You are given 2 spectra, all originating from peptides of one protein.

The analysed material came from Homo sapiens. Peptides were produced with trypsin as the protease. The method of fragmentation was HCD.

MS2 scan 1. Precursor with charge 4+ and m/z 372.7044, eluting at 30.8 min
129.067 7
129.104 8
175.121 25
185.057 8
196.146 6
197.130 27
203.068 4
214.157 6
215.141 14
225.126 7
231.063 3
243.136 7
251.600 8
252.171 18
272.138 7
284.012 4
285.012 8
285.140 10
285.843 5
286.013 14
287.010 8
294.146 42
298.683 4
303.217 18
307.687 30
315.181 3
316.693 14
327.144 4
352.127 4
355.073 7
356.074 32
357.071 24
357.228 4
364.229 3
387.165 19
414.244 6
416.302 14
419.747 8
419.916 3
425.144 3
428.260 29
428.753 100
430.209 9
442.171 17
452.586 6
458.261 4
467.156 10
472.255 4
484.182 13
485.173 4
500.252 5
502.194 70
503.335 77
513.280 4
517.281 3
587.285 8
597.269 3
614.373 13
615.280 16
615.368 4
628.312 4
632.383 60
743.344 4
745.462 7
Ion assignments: 175.121 y1 +R, 303.217 y2 +K, 416.302 y3 +L, 503.335 y4 +S, 252.171 y4^2, 632.383 y5 +E, 316.693 y5^2, 745.462 y6 +I, 419.916 y10^3, 458.261 y11^3 +D, 231.063 b2 +DD, 387.165 b3 +R, 502.194 b4 +D, 251.600 b4^2, 615.280 b5 +L, 743.344 b6 +Q, 614.373 y5-H2O, 307.687 y5-H2O^2, 364.229 y6-H2O^2, 428.260 y7-H2O^2, 428.753 y7-NH3^2, 484.182 b4-H2O, 597.269 b5-H2O, 203.068 a2, 587.285 a5, 215.141 internal IE-CO, 225.126 internal IE-H2O, 243.136 internal IE, 272.138 internal DR, 500.252 internal DRDL, 513.280 internal RDLQ
Proposed sequence: DDRDLQIESLKR [firm]

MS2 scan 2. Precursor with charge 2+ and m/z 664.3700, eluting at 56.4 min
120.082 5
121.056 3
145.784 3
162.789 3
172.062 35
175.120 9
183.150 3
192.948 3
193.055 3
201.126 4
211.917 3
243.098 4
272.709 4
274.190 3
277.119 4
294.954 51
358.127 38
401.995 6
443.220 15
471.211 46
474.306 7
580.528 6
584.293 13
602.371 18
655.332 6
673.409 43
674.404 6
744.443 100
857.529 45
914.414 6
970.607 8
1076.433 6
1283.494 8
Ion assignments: 175.120 y1 +R, 274.190 y2 +V, 474.306 y4 +SL, 602.371 y5 +Q, 673.409 y6 +A, 744.443 y7 +A, 857.529 y8 +L, 970.607 y9 +L, 172.062 b1 +(+42.01)-E, 243.098 b2 +A, 358.127 b3 +D, 471.211 b4 +L, 584.293 b5 +L, 655.332 b6 +A, 443.220 a4, 201.126 internal SL
Proposed sequence: (+42.01)-EADLLAAQSLVR [firm]

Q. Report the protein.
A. Huntingtin-interacting protein 1-related protein (HIP1R, O75146).

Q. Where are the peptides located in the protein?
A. DDRDLQIESLKR (350-361), EADLLAAQSLVR (567-578).

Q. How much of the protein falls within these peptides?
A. Together they cover 24 out of 1068 residues (2%).